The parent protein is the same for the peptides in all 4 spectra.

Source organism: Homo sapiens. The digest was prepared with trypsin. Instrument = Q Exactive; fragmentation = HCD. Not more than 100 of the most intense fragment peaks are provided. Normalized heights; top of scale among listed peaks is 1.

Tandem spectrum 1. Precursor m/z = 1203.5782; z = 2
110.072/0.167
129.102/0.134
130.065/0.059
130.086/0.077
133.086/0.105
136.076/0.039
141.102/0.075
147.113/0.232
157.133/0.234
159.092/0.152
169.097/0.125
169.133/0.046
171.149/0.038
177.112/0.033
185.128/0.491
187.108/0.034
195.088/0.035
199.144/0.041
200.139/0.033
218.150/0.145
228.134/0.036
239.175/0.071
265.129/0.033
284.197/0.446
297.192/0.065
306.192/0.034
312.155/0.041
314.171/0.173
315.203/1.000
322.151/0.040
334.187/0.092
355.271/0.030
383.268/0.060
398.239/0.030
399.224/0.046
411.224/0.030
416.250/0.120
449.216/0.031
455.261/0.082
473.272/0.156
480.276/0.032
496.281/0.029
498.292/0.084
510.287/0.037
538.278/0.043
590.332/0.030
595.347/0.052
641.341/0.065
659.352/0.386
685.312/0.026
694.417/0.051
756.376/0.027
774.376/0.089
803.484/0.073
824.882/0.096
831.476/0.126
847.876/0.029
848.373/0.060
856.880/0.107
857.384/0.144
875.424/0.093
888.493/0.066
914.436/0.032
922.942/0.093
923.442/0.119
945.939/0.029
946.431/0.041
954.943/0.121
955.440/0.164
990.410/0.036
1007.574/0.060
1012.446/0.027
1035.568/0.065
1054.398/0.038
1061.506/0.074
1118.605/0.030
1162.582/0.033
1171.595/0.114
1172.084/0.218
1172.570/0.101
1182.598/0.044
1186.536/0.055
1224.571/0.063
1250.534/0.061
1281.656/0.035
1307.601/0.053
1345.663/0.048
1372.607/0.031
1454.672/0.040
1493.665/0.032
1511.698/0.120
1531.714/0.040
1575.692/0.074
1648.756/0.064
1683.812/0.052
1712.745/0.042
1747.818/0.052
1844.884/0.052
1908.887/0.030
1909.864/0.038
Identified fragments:
147.113 → y1 +K
218.150 → y2 +A
315.203 → y3 +P
416.250 → y4 +T
473.272 → y5 +G
659.352 → y6 +W
774.376 → y7 +D
875.424 → y8 +T
1061.506 → y9 +W
1224.571 → y10 +Y
1575.692 → y13 +GFM[+15.9949]
1712.745 → y14 +H
856.880 → y14++
1908.887 → y16 +PV
954.943 → y16++
1012.446 → y17++ +D
185.128 → b2 +AI
284.197 → b3 +V
383.268 → b4 +V
498.292 → b5 +D
595.347 → b6 +P
694.417 → b7 +V
831.476 → b8 +H
888.493 → b9 +G
1035.568 → b10 +F
1182.598 → b11 +M[+15.9949]
1345.663 → b12 +Y
1747.818 → b15 +WTD
129.102 → y1-H2O
130.086 → y1-NH3
200.139 → y2-H2O
297.192 → y3-H2O
398.239 → y4-H2O
399.224 → y4-NH3
455.261 → y5-H2O
641.341 → y6-H2O
1307.601 → y11-CH4SO
1454.672 → y12-CH4SO
1511.698 → y13-CH4SO
1648.756 → y14-CH4SO
824.882 → y14-CH4SO++
847.876 → y14-H2O++
848.373 → y14-NH3++
1844.884 → y16-CH4SO
922.942 → y16-CH4SO++
945.939 → y16-H2O++
946.431 → y16-NH3++
480.276 → b5-H2O
1118.605 → b11-CH4SO
1281.656 → b12-CH4SO
1683.812 → b15-CH4SO
157.133 → a2
355.271 → a4
1007.574 → a10
141.102 → int PA-CO
169.097 → int PA
171.149 → int VV-CO
195.088 → int HG
199.144 → int VV
312.155 → int VDP
314.171 → int VVD
334.187 → int PVH
411.224 → int VVDP
449.216 → int DPVH
538.278 → int PVHGF
685.312 → int PVHGFM[+15.9949]
110.072 → immonium H
136.076 → immonium Y
159.092 → immonium W
857.384 → y14++ M+1
923.442 → y16-CH4SO++ M+1
955.440 → y16++ M+1
Candidates, best first:
1. AIVVDPVHGFM[+15.9949]YWTDWGTPAK	very strong

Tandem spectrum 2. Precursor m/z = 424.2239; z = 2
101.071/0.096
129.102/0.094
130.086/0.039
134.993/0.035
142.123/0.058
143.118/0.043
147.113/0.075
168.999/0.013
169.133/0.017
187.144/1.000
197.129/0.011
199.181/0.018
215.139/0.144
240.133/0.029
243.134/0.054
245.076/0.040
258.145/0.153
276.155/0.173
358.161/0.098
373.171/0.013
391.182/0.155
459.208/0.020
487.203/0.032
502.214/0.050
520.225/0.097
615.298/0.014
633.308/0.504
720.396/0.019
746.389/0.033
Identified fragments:
147.113 → y1 +K
276.155 → y2 +E
391.182 → y3 +D
520.225 → y4 +E
633.308 → y5 +L
746.389 → y6 +I
215.139 → b2 +TI
129.102 → y1-H2O
130.086 → y1-NH3
258.145 → y2-H2O
373.171 → y3-H2O
502.214 → y4-H2O
615.298 → y5-H2O
197.129 → b2-H2O
187.144 → a2
243.134 → int LE
245.076 → int ED
358.161 → int LED
487.203 → int LEDE
Candidates, best first:
1. TILEDEK	very strong

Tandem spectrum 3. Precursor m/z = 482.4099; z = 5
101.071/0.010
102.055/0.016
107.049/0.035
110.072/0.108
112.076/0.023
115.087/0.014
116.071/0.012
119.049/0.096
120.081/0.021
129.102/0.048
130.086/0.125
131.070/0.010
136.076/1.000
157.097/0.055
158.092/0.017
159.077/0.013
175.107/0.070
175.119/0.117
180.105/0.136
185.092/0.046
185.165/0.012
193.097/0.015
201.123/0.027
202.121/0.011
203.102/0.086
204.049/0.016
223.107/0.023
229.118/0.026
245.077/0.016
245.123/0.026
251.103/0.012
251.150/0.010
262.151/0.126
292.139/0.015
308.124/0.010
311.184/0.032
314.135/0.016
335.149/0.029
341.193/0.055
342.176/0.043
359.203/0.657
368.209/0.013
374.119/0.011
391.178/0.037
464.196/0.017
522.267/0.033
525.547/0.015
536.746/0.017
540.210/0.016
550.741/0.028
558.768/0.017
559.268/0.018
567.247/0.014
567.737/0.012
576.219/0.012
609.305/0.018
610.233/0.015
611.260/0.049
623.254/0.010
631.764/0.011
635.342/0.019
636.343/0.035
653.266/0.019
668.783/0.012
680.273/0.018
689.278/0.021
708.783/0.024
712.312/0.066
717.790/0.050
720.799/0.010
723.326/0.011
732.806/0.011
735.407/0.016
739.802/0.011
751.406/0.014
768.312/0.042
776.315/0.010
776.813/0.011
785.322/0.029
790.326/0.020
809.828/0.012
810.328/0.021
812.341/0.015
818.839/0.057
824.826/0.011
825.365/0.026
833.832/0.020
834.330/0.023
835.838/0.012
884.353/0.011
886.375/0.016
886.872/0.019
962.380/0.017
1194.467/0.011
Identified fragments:
175.119 → y1 +R
262.151 → y2 +S
359.203 → y3 +P
180.105 → y3++
522.267 → y4 +Y
609.305 → y5 +S
203.102 → b2 +TT
576.219 → b5 +EDE
812.341 → b7 +VH
668.783 → b11++
732.806 → b12++ +Q
790.326 → b13++ +D
818.839 → b14++ +G
158.092 → y1-NH3
245.123 → y2-NH3
341.193 → y3-H2O
342.176 → y3-NH3
464.196 → y8-NH3++
185.092 → b2-H2O
314.135 → b3-H2O
809.828 → b14-H2O++
810.328 → b14-NH3++
175.107 → a2
201.123 → int EV-CO
223.107 → int YS-CO
229.118 → int EV
245.077 → int ED
251.103 → int YS
251.150 → int HI
308.124 → int GYS
374.119 → int EDE
101.071 → immonium Q
102.055 → immonium E
110.072 → immonium H
136.076 → immonium Y
Candidates, best first:
1. TTEDEVHIC[+57.0215]HNQDGYSYPSR	very strong

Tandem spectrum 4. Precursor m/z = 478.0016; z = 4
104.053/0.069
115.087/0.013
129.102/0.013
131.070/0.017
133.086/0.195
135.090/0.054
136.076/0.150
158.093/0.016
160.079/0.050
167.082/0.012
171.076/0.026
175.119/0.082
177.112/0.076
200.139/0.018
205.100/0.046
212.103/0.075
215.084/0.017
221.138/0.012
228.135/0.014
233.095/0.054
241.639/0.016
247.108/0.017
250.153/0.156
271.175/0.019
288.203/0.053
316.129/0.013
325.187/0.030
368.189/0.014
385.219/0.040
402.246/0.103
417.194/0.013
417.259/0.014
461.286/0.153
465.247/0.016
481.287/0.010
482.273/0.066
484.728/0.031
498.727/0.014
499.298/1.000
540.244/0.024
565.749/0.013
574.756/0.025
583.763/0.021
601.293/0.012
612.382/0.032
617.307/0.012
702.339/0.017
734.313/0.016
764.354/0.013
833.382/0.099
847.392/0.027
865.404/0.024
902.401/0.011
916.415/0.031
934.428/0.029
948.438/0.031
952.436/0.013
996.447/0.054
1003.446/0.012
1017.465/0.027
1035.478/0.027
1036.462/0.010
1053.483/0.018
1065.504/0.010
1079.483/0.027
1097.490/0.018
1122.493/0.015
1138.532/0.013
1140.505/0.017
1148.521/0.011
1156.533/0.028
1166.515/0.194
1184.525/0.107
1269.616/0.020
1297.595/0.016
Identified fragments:
175.119 → y1 +R
288.203 → y2 +L
402.246 → y3 +N
499.298 → y4 +P
250.153 → y4++
612.382 → y5 +I
233.095 → b2 +MT
617.307 → b5 +LDR
833.382 → b7 +SE
417.194 → b7++
996.447 → b8 +Y
498.727 → b8++
1097.490 → b9 +T
1184.525 → b10 +S
158.093 → y1-NH3
271.175 → y2-NH3
385.219 → y3-NH3
481.287 → y4-H2O
482.273 → y4-NH3
241.639 → y4-NH3++
215.084 → b2-H2O
1079.483 → b9-H2O
540.244 → b9-H2O++
1166.515 → b10-H2O
583.763 → b10-H2O++
205.100 → a2
1156.533 → a10
200.139 → int NL-CO
212.103 → int PN
228.135 → int NL
325.187 → int IPN
104.053 → immonium M
136.076 → immonium Y
Candidates, best first:
1. MTLDRSEYTSLIPNLR	very strong

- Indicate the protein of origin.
  Low-density lipoprotein receptor (LDLR, P01130).

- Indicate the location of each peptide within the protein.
  MTLDRSEYTSLIPNLR (412-427), AIVVDPVHGFMYWTDWGTPAK (521-541), TILEDEK (597-603), TTEDEVHICHNQDGYSYPSR (831-850).

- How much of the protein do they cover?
  64 of 860 amino acid residues (7%).